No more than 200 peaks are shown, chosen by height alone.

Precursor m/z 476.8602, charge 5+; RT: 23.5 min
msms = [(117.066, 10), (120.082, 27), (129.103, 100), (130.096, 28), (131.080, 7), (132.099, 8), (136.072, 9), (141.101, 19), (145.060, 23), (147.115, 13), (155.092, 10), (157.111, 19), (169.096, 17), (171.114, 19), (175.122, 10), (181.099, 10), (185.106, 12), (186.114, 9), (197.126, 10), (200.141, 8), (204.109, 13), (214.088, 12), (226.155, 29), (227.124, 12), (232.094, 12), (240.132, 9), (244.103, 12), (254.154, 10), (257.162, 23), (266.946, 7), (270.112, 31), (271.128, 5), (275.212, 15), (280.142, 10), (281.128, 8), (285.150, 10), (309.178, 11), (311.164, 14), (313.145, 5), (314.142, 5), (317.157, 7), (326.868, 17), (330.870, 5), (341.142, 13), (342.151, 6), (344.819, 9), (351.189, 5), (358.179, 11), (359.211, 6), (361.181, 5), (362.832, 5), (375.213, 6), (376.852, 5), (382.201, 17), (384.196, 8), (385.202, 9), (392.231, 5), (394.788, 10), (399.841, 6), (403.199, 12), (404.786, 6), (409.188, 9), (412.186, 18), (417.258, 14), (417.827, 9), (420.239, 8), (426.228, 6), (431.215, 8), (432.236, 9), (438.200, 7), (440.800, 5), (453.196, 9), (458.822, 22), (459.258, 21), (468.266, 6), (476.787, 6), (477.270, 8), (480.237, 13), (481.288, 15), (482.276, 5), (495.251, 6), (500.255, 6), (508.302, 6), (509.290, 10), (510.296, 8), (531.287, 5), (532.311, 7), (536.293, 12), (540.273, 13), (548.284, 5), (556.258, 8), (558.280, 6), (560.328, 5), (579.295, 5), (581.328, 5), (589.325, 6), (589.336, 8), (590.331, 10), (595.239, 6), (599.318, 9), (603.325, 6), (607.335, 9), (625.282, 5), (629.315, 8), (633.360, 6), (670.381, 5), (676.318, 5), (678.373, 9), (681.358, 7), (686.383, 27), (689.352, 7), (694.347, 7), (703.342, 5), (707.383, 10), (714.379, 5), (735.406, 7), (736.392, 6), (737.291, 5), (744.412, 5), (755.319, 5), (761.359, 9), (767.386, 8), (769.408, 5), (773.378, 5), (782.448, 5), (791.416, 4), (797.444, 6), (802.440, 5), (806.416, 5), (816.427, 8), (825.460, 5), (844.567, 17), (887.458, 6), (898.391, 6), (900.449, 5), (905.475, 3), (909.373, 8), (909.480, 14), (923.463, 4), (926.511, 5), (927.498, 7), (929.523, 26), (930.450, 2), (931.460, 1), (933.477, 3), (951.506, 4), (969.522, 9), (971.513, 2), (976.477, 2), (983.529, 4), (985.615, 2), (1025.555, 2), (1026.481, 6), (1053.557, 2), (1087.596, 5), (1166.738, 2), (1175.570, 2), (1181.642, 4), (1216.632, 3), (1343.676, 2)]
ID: SGSAPKPAAAAKPAFSGPTPGDAAKK, probability 0.90
Precursor error: +4.2 ppm
Share of listed intensity explained: 19%
Bond coverage: 10 of 25
Protein: Translation initiation factor IF-2 (infB, Q8NP40)
Organism: Corynebacterium glutamicum
Precursor neutral mass: 2379.265 Da
Assignments: a2 at 117.07, Imm-F at 120.08, y1-H2O at 129.10, b2 at 145.06, y1 at 147.12, b3 at 232.09, y2 at 275.21, y5 at 532.31, y12-H2O(2+) at 579.30, y6 at 589.33, b14(2+) at 603.33, y7 at 686.38, y15(2+) at 736.39, y8-H2O at 769.41, b20-H2O(2+) at 887.46, b11 at 909.48, y14 at 1343.68

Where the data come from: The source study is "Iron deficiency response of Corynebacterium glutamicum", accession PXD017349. Source organism: Corynebacterium glutamicum ATCC 13032. The digestion used trypsin. The spectra were recorded on TripleTOF 6600.